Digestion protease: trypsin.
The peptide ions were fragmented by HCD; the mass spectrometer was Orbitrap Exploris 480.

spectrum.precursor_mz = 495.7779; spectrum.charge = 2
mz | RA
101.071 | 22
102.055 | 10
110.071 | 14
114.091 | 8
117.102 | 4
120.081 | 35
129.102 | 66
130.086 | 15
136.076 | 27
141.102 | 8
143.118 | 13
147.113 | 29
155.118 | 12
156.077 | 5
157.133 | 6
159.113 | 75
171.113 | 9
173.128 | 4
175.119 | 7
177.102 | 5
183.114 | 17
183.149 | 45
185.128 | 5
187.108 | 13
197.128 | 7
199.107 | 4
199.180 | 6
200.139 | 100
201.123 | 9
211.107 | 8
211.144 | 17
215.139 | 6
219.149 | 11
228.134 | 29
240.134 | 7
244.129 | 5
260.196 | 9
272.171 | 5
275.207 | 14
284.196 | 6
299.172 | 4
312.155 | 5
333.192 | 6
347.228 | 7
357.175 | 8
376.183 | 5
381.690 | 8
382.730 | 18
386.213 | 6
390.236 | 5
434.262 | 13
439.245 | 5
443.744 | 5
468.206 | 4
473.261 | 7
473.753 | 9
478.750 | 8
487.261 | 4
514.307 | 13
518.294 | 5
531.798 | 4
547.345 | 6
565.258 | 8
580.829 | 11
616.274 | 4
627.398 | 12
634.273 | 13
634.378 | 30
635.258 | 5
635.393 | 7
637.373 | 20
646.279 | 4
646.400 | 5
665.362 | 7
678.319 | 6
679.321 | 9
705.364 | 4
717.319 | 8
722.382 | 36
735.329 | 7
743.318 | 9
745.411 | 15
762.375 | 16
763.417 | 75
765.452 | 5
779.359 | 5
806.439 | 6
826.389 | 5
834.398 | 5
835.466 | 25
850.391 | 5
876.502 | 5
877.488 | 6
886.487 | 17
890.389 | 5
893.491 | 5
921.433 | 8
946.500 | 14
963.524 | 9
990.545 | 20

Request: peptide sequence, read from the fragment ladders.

The 2+ precursor at m/z 495.7779 corresponds to a neutral mass of 989.541 Da.

We read the y series from the C-terminus, starting from water plus a proton (19.018):
y1 147.113: +128.095 = K
y2 260.196: +113.083 = L/I
y3 347.228: +87.032 = S
y4 434.262: +87.034 = S
y5 547.345: +113.083 = L/I
y6 634.378: +87.033 = S
y7 763.417: +129.039 = E
y8 876.502: +113.085 = L/I
Beyond the last y ion, up to the whole peptide (MH+): 114.05 = N

b series, reading in from the N-terminus, initial value a proton (1.007):
b2 228.134: +227.127 = a gap (could be A + R, or L/I + N, or Q + V, in either order)
b3 357.175: +129.041 = E

So the match is NLESLSSIK, and its mass works out to 989.539 Da. These steps cannot tell L from I.

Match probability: 99%
Assigned peaks: 147.113 y1; 260.196 y2; 347.228 y3; 434.262 y4; 547.345 y5; 634.378 y6; 763.417 y7; 876.502 y8; 228.134 b2; 357.175 b3; 129.102 y1-H2O; 130.086 y1-NH3; 745.411 y7-H2O; 211.107 b2-NH3; 200.139 a2; 487.261 prec-NH3^2; 990.545 prec; 102.055 imm(E)
Likely also present: SVEKDGYAAVQLGFQDKK [z=4] - 187.108 b2; 275.207 y2; 390.236 y3; 518.294 y4; 665.362 y5; 722.382 y6; 779.359 b7; 835.466 y7; 850.391 b8; 921.433 b9; 963.524 y8